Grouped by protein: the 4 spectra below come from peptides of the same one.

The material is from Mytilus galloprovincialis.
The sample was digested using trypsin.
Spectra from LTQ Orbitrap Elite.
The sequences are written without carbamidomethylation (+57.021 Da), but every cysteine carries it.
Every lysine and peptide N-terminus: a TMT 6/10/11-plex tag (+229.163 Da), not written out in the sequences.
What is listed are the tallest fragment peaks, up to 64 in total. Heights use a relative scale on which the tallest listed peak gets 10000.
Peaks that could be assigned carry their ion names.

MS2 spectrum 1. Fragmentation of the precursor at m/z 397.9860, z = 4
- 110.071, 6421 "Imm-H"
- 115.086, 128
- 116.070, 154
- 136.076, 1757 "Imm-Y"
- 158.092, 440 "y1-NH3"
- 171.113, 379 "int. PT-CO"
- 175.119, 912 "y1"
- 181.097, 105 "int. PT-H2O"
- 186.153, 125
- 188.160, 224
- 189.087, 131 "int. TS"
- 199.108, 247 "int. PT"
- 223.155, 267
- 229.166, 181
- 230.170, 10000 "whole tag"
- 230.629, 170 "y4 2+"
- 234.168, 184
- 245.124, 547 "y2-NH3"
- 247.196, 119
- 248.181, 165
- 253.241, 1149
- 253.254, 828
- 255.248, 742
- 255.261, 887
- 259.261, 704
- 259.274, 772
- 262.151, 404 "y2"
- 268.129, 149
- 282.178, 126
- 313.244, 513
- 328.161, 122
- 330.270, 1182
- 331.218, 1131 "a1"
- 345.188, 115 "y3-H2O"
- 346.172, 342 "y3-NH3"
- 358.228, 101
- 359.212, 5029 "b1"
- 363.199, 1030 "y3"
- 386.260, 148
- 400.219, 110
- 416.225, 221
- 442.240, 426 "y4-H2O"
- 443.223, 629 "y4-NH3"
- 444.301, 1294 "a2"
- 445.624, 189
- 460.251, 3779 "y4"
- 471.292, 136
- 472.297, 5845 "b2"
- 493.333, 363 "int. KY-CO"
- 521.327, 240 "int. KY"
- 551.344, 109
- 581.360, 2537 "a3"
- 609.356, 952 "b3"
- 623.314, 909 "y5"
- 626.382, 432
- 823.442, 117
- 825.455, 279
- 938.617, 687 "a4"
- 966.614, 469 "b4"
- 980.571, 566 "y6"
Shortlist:
* ELHKYPTSR, probability 99%

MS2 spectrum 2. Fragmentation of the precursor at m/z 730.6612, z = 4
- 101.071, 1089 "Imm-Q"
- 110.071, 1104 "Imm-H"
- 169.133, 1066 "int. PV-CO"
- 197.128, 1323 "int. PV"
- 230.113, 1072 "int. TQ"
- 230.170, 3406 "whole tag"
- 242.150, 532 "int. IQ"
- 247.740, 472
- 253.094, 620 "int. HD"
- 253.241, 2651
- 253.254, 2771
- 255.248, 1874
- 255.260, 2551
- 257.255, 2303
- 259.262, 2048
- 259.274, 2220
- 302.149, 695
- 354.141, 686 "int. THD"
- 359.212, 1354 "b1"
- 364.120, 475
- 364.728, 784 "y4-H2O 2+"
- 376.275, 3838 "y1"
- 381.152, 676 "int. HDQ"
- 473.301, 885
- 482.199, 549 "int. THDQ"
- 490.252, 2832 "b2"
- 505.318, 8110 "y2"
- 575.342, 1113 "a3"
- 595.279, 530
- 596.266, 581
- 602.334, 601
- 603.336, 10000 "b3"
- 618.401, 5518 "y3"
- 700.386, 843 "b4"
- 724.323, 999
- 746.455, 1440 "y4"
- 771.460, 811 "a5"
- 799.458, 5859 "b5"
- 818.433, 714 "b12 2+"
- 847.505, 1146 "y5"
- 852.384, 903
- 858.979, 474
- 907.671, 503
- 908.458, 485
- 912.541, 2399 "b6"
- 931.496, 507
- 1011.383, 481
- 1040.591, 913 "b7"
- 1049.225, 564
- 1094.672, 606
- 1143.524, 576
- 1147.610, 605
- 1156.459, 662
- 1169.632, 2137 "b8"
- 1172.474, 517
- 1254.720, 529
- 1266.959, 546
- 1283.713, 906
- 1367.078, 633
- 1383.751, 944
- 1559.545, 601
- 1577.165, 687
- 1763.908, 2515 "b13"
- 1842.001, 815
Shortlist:
* EMIPVIQEITHDQPVITQIEK, probability 99%

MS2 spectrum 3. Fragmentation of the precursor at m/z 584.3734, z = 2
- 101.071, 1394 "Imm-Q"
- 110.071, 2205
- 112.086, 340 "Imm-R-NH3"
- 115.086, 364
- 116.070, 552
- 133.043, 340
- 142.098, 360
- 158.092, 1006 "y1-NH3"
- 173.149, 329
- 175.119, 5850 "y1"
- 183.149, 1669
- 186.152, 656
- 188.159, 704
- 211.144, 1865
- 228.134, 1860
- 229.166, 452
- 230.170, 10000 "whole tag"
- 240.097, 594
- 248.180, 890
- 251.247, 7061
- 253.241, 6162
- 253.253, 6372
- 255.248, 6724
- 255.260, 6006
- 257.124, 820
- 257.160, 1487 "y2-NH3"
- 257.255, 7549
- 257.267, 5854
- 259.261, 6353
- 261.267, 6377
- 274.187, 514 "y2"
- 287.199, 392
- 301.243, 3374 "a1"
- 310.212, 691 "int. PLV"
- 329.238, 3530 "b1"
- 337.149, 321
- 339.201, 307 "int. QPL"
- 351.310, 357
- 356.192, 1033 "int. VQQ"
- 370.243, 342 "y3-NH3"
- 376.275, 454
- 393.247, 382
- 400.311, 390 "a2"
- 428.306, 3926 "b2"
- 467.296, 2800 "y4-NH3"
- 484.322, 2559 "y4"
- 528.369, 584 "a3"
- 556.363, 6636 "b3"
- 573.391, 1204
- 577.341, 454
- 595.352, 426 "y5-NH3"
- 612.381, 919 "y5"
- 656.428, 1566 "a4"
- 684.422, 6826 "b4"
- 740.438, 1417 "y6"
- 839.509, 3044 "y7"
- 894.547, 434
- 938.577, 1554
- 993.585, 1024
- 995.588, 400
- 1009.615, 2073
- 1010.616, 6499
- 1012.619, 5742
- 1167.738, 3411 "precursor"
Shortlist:
* VVQQPLVR, probability 99%

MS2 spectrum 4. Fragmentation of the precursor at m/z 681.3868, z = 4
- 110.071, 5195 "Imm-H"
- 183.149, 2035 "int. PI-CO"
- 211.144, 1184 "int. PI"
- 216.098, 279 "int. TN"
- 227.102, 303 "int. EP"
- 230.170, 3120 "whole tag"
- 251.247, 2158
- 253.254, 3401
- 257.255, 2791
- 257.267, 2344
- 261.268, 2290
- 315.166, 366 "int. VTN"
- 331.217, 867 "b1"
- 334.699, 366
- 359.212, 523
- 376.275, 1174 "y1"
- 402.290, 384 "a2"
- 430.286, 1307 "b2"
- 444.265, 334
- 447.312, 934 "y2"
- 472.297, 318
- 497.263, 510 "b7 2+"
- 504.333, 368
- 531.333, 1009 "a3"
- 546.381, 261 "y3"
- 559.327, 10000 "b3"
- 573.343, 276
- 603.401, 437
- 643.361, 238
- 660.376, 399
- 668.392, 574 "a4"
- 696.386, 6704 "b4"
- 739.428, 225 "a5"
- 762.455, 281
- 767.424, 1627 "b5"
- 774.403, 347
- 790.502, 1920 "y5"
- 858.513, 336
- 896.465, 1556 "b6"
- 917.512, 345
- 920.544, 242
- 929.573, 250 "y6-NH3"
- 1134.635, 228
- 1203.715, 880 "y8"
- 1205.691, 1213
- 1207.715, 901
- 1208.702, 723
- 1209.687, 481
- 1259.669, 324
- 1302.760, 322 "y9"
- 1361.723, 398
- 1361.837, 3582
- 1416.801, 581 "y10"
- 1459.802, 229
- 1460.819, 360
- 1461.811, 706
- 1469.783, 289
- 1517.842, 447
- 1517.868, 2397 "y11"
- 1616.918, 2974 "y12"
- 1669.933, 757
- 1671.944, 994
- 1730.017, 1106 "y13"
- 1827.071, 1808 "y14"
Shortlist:
* TVEHAEPIVTNVQERPFVAK, probability 99%
Looks chimeric with: ELTSVVQK [z=2] - 472.297: b2 | 504.333: y2 | 573.343: b3 | 603.401: y3 | 660.376: b4 | 858.513: b6

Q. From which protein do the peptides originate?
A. Uncharacterized protein (MGAL_10B019303, A0A8B6C9C6).

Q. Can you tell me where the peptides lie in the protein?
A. EMIPVIQEITHDQPVITQIEK (188-208), ELHKYPTSR (272-280), VVQQPLVR (358-365), TVEHAEPIVTNVQERPFVAK (404-423).

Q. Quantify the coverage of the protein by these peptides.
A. 58 of 602 residues (10%).